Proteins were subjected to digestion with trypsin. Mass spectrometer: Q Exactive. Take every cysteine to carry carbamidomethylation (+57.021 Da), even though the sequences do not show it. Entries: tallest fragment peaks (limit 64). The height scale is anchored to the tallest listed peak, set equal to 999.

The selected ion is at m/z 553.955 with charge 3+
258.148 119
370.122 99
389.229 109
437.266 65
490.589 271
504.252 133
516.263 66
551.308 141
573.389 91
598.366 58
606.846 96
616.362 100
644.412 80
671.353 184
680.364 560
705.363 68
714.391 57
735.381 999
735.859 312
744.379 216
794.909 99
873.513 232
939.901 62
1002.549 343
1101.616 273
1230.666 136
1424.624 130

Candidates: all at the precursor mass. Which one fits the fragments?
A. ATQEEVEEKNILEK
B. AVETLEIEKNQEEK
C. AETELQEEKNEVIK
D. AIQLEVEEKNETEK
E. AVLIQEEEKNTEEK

A; ATQEEVEEKNILEK. Ion matches (b and y): 9 for A, 1 for B, 1 for C, 1 for D and 1 for E.

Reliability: almost certain
Marked peaks: 258.148: y2-H2O, 551.308: y9^2+, 598.366: y5-H2O, 616.362: y5, 671.353: y11-H2O^2+, 680.364: y11^2+, 735.381: y12-H2O^2+, 735.859: y12-NH3^2+, 744.379: y12^2+, 794.909: y13^2+, 873.513: y7, 1002.549: y8, 1101.616: y9, 1230.666: y10